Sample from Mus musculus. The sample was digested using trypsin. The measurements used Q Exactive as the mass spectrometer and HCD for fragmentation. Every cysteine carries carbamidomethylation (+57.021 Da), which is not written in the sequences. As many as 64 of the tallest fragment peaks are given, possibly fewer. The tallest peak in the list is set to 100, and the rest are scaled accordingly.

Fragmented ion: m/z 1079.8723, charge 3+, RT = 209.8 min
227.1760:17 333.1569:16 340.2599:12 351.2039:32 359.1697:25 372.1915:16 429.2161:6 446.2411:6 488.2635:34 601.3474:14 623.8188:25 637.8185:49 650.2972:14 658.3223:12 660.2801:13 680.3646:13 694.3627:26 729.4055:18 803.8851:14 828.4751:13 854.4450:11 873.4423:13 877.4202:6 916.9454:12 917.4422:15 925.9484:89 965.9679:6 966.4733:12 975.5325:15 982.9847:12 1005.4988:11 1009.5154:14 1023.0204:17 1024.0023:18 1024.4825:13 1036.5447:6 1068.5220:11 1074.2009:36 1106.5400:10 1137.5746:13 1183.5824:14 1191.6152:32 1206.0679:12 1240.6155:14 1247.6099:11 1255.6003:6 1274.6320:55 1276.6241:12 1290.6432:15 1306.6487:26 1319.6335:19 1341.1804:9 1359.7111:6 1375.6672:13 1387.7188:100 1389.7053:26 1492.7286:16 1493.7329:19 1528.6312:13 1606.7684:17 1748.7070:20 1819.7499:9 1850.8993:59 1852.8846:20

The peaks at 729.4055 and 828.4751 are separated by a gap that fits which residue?
The spacing of 99.0696 matches valine (V), whose residue mass is 99.0684.

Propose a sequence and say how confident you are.
[Gln->pyro-Glu]-QIFGQTTIHQHIPFNWDSEFVQLHFGK
Chance of being right: 99%

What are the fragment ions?
351.20 = y3 +FGK | 488.26 = y4 +H | 601.35 = y5 +L | 729.41 = y6 +Q | 828.48 = y7 +V | 975.53 = y8 +F | 1191.62 = y10 +SE | 1306.65 = y11 +D | 1492.73 = y12 +W | 1606.77 = y13 +N | 803.89 = y13^2+ | 877.42 = y14^2+ +F | 1850.90 = y15 +P | 925.95 = y15^2+ | 1183.58 = y19^2+ | 1290.64 = y21^2+ +TI | 1341.18 = y22^2+ +T | 372.19 = b3 +[Gln->pyro-Glu]-QIF | 429.22 = b4 +G | 658.32 = b6 +QT | 1009.52 = b9 +TIH | 1137.57 = b10 +Q | 1274.63 = b11 +H | 637.82 = b11^2+ | 1387.72 = b12 +I | 694.36 = b12^2+ | 873.44 = b15^2+ +PFN | 966.47 = b16^2+ +W | 1024.00 = b17^2+ +D | 1375.67 = b23^2+ | 916.95 = y15-H2O^2+ | 917.44 = y15-NH3^2+ | 1106.54 = y18-NH3^2+ | 854.45 = b8-H2O | 1074.20 = prec-NH3^3+ | 333.16 = int FGQ | 359.17 = int PFN | 446.24 = int IFGQ | 660.28 = int PFNWD | 1493.73 = y12 isotope
Looks chimeric with: LLLAGYDDFNCNIWDAMK [z=2] - 227.18 = b2 | 340.26 = b3 | 650.30 = y5 | 1528.63 = y12 | 1748.71 = y14 | 1819.75 = y15